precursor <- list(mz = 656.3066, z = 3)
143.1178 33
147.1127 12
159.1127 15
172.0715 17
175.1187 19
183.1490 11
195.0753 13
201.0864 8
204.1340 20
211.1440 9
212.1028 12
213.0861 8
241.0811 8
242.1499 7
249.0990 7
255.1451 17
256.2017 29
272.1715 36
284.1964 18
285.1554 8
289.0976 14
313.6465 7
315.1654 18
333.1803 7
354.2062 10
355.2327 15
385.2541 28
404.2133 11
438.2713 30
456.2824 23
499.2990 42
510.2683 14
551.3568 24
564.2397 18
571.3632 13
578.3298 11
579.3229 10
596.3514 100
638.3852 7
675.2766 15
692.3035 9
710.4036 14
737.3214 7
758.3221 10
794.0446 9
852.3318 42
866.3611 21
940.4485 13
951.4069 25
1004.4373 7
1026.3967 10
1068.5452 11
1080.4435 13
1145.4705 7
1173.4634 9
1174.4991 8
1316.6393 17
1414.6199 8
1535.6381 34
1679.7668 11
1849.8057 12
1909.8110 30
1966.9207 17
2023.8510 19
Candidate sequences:
  (+57.02)-LLATLC(+57.02)SAEVC(+57.02)QC(+57.02)AEGK (confidence 70%)
Neutral mass: 1965.898 Da
Identified fragments: 143.1178: a1, 147.1127: y1, 204.1340: y2, 256.2017: a2, 284.1964: b2, 315.1654: y3-H2O, 333.1803: y3, 355.2327: b3, 404.2133: y4, 438.2713: b4-H2O, 456.2824: b4, 551.3568: b5-H2O, 564.2397: y5, 675.2766: y6-NH3, 692.3035: y6, 852.3318: y7, 951.4069: y8, 1080.4435: y9

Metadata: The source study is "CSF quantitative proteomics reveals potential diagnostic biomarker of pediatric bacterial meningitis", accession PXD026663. Taxonomy: Homo sapiens. The sample: material: cerebrospinal fluid. Digestion of the proteins employed trypsin. The peptides were measured on Q Exactive. Fragments with a clear isotope pattern were recalculated as singly charged ions.